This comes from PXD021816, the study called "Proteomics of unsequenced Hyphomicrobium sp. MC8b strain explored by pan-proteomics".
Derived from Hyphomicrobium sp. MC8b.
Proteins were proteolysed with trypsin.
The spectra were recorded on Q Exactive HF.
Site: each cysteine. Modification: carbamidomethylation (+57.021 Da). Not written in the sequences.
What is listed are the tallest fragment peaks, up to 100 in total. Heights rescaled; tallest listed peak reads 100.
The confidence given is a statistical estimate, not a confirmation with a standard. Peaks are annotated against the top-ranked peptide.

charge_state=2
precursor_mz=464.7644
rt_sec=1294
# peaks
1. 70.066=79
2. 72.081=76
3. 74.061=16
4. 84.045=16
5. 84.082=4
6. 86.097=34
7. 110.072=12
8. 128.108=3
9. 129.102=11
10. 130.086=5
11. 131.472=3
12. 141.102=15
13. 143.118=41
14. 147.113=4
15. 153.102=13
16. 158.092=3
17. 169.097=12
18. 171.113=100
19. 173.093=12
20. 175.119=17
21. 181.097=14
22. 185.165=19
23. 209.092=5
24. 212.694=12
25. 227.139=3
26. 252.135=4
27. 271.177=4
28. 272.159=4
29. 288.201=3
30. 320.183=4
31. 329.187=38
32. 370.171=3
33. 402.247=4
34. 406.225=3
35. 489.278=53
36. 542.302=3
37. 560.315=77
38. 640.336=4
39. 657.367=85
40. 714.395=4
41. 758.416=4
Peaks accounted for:
y1: 175.119
y2: 288.201
y3: 402.247
y4: 489.278
y5: 560.315
y6: 657.367
y6^2: 329.187
y7: 758.416
b2: 171.113
b3: 272.159
y1-NH3: 158.092
y2-NH3: 271.177
y5-H2O: 542.302
y6-NH3: 640.336
y6-H2O^2: 320.183
y8-H2O^2: 406.225
b2-H2O: 153.102
a2: 143.118
internal-PA-CO: 141.102
internal-PA: 169.097
internal-AT: 173.093
internal-PASN: 370.171
immonium P: 70.066
immonium V: 72.081
immonium T: 74.061
immonium L/I: 86.097
Peptide call: VATPASNLR
Confidence in the match: 99%
PTMs: none; Precursor neutral mass: 927.514 Da; Residues the ladder does not order: V1-A2